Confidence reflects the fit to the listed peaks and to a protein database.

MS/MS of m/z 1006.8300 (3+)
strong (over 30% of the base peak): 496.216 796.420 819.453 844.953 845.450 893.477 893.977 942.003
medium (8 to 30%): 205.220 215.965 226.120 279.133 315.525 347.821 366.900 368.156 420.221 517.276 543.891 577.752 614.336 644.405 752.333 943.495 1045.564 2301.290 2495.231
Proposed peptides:
#1 (pyro)-QQQQQQQQQPPPPPQPQPQPPQPQPR | highly likely, 90%
PTMs: cyclisation to pyroglutamate on the N-terminus
Formula: C131H200N42O41
Theoretical neutral mass: 3017.4856 Da
Bonds covered: 8 of 25
Taxon: Homo sapiens
Residues the ladder does not order: Q1-Q3, P13-Q19, P20-R26
What each peak is: [(226.12, "int. QP"), (368.16, "b3+"), (496.22, "b4+"), (517.28, "int. PPPPQ"), (614.34, "int. PPPPPQ"), (752.33, "b6+"), (796.42, "y14++"), (819.45, "y7+"), (844.95, "y15++"), (845.45, "y15++ isotope"), (893.48, "y16++"), (893.98, "y16++ isotope"), (942.00, "y17++")]

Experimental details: Taxonomy: Homo sapiens. The fragmentation method was HCD.